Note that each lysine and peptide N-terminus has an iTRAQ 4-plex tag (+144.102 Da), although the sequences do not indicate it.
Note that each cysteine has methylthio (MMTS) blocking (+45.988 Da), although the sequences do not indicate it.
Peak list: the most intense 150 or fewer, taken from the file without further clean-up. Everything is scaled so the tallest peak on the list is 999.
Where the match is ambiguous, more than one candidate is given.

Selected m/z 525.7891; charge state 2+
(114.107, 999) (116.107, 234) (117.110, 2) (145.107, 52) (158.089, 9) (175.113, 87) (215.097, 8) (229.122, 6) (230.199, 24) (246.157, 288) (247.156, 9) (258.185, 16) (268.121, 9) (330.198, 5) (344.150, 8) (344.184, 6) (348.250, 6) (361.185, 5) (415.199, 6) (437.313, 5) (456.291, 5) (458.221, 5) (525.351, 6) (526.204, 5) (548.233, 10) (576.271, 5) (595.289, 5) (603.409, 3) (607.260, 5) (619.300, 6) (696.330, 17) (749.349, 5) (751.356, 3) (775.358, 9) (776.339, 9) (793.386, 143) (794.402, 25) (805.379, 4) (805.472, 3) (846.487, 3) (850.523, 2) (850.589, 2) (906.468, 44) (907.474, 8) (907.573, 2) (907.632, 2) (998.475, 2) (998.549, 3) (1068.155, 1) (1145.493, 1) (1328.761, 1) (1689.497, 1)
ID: LPTSFDAR, fairly confident
Modifications: only the fixed ones
Chemical formula: C44[13C]3H75N12[15N]O14
Monoisotopic mass: 1049.5627 Da
Precursor error: +0.9 ppm
Species: Corchorus olitorius
Precursor neutral mass: 1049.564 Da
Fragment annotation:
- 114.107: reporter ion
- 246.157: y2
- 116.107: reporter ion
- 793.386: y7
- 230.199: a1
- 696.330: y6
- 548.233: int(PTSFD)
- 158.089: y1-NH3
- 361.185: y3
- 456.291: b3
- 595.289: y5
- 117.110: reporter ion

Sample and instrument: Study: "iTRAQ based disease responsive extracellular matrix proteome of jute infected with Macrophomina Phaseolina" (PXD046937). The sample was prepared from Corchorus olitorius. Sample conditions: run type: fraction series; material: seedling extracellular matrix; extract: CaCl2-extracted cell wall proteins; itraq mix: uninfected control (114), Macrophomina phaseolina infected 24 h (115), 48 h (116), 96 h (117); fraction: SCX fraction 2. Proteolytic enzyme: trypsin. The instrument used was TripleTOF 6600.